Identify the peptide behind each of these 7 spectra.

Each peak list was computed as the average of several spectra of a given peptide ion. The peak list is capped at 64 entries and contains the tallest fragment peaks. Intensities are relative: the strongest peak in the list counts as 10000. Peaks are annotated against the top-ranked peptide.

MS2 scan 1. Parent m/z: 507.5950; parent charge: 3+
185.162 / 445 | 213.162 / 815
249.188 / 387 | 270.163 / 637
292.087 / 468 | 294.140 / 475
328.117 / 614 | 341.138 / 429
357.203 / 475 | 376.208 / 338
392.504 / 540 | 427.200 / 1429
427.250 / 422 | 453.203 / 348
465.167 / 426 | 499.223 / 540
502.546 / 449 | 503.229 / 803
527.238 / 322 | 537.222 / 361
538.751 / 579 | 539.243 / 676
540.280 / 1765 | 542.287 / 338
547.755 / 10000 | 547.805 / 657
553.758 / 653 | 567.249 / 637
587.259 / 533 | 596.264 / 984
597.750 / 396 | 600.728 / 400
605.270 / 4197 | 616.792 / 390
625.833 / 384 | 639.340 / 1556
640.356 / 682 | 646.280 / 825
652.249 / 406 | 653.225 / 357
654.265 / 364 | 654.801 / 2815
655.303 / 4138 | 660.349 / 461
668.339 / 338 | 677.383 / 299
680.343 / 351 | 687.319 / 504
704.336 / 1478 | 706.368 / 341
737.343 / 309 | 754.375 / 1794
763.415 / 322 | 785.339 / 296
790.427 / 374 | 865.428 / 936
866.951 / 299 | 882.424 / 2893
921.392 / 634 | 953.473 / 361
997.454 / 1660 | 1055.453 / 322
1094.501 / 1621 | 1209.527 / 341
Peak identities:
  427.20 y3
  540.28 y4
  754.38 y6
  997.45 y8
  499.22 y8++
  1094.50 y9
  547.76 y9++
  1209.53 y10
  605.27 y10++
  654.80 y11++
  704.34 y12++
  213.16 b2
  427.25 b4
  882.42 b8
  737.34 y6-NH3
  538.75 y9-H2O++
  539.24 y9-NH3++
  596.26 y10-H2O++
  646.28 y11-NH3++
  185.16 a2
  341.14 int(PDQ)
  655.30 y11++ 13C
Leading candidate: LVVDPDQDVLHDR (almost certain, 99%)
PTMs: none; Molecular formula: C65H105N19O23; Calculated monoisotopic mass: 1519.7631 Da; Bond coverage: 9 of 12

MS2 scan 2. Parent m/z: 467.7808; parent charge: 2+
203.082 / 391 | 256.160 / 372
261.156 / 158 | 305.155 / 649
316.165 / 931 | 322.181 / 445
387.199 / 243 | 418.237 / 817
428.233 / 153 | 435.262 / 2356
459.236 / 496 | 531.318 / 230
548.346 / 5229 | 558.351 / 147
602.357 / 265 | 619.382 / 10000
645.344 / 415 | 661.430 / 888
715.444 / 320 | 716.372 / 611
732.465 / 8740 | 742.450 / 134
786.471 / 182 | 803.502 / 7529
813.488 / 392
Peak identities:
  322.18 y2
  435.26 y3
  548.35 y4
  619.38 y5
  732.47 y6
  803.50 y7
  203.08 b2
  316.17 b3
  387.20 b4
  305.16 y2-NH3
  418.24 y3-NH3
  531.32 y4-NH3
  602.36 y5-NH3
  715.44 y6-NH3
  786.47 y7-NH3
  256.16 int(ALA)
  261.16 int(LF)
Leading candidate: MALAILFR (almost certain, 99%)
PTMs: none; Molecular formula: C44H75N11O9S; Calculated monoisotopic mass: 933.5470 Da; Bond coverage: 6 of 7

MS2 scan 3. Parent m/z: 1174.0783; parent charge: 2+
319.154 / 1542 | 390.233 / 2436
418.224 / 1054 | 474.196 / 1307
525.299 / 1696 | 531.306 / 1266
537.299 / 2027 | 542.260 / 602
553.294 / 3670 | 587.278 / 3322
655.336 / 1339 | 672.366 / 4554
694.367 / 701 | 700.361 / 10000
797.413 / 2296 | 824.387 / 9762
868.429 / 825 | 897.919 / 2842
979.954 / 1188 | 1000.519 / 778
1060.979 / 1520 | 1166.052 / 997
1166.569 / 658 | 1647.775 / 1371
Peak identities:
  319.15 y3
  418.22 y4
  531.31 y5
  694.37 y6
  868.43 y8
  1647.78 y15
  824.39 y15++
  897.92 y16++
  1060.98 y18++
  390.23 b3
  553.29 b4
  700.36 b5
  797.41 b6
  525.30 a4
  672.37 a5
  474.20 int(YYF)
  587.28 int(LYYF)
Leading candidate: LLYYFPPQDNDLSSYLVGDK (almost certain, 99%)
PTMs: none; Molecular formula: C110H159N23O34; Calculated monoisotopic mass: 2346.1420 Da; Bond coverage: 10 of 19

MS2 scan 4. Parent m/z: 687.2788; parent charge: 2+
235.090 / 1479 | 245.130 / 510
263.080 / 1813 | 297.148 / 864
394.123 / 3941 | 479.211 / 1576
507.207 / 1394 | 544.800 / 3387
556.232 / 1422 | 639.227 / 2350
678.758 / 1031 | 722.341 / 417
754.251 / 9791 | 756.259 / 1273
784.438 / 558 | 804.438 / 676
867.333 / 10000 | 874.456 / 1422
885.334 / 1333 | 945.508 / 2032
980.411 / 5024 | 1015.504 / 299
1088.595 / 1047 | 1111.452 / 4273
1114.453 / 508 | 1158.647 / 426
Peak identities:
  639.23 y5
  754.25 y6
  867.33 y7
  980.41 y8
  1111.45 y9
  556.23 y9++
  394.12 b3
  507.21 b4
  235.09 a2
  479.21 a4
  678.76 precursor-NH3++
  245.13 int(ML)
  263.08 int(MM)
Leading candidate: MMMLIDC[+57.0215]SGC[+57.0215]R (almost certain, 99%)
PTMs: carbamidomethylation on C7 and carbamidomethylation on C10; Molecular formula: C52H92N16O17S5; Calculated monoisotopic mass: 1372.5430 Da; Bond coverage: 5 of 10

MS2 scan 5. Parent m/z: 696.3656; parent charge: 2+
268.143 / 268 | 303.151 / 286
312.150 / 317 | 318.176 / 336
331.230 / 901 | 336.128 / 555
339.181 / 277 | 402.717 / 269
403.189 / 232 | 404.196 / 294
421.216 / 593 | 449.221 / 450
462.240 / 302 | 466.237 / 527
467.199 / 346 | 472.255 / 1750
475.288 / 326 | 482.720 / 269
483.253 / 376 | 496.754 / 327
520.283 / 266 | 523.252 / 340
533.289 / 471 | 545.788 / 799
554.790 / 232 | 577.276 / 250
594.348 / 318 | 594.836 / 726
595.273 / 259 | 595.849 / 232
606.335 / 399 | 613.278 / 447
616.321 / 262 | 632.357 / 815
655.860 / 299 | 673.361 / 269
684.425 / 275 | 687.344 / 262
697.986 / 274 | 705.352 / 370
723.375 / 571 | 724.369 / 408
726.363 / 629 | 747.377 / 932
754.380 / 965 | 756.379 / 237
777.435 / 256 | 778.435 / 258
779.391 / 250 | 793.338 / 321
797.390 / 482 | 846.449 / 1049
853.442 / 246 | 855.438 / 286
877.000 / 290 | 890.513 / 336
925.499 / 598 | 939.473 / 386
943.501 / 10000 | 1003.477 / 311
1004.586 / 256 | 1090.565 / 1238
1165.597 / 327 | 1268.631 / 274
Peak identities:
  331.23 y3
  533.29 y5
  632.36 y6
  747.38 y7
  846.45 y8
  943.50 y9
  472.26 y9++
  1090.57 y10
  545.79 y10++
  449.22 b4
  925.50 y9-H2O
  421.22 a4
  312.15 int(PVD)
  318.18 int(GLF)
  613.28 int(PVDVSD)
Leading candidate: MGLFPVDVSDLAK (almost certain, 99%)
PTMs: none; Molecular formula: C63H102N14O19S; Calculated monoisotopic mass: 1390.7166 Da; Bond coverage: 7 of 12

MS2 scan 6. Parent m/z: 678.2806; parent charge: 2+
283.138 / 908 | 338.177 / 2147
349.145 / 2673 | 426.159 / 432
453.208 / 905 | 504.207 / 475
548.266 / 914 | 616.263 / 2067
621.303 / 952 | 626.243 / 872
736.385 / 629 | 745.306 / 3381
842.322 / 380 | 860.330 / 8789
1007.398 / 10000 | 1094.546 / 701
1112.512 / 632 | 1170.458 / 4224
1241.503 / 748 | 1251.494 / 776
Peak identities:
  338.18 y2
  453.21 y3
  616.26 y4
  745.31 y5
  860.33 y6
  1007.40 y7
  504.21 y7++
  1170.46 y8
  1241.50 y9
  349.15 b3
  842.32 y6-H2O
  426.16 int(YFD)
Leading candidate: NAYFDEYDYR (almost certain, 99%)
PTMs: none; Molecular formula: C62H78N14O21; Calculated monoisotopic mass: 1354.5466 Da; Bond coverage: 8 of 9

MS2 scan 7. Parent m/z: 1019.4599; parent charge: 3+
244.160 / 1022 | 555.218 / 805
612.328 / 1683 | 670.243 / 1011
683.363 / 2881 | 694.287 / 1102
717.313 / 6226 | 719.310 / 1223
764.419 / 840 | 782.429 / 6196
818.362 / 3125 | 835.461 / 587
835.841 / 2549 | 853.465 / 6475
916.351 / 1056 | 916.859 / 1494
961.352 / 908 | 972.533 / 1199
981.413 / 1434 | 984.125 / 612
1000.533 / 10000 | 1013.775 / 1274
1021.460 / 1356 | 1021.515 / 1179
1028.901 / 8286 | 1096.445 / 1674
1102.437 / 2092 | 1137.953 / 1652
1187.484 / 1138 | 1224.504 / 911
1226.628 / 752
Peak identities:
  244.16 y2
  717.31 y6
  818.36 y7
  981.41 y8
  1096.45 y9
  1224.50 y10
  694.29 y11++
  835.84 y14++
  1028.90 y17++
  1102.44 y18++
  1137.95 y19++
  1187.48 y20++
  612.33 b7
  683.36 b8
  782.43 b9
  853.47 b10
  1000.53 b11
  1226.63 b13
  764.42 b9-H2O
  835.46 b10-H2O
  972.53 a11
  1013.78 precursor-NH3+++
  555.22 int(PEC[+57.0215]PA)
  670.24 int(PEC[+57.0215]PAD)
Leading candidate: PALASTAAVAFPEC[+57.0215]PADYQDYTPC[+57.0215]TDPK (almost certain, 99%)
PTMs: carbamidomethylation on C14 and carbamidomethylation on C24; Molecular formula: C134H198N32O46S2; Calculated monoisotopic mass: 3055.3579 Da; Bond coverage: 14 of 27

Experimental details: Sampled organism(s): Zea mays. Fragmentation: CID.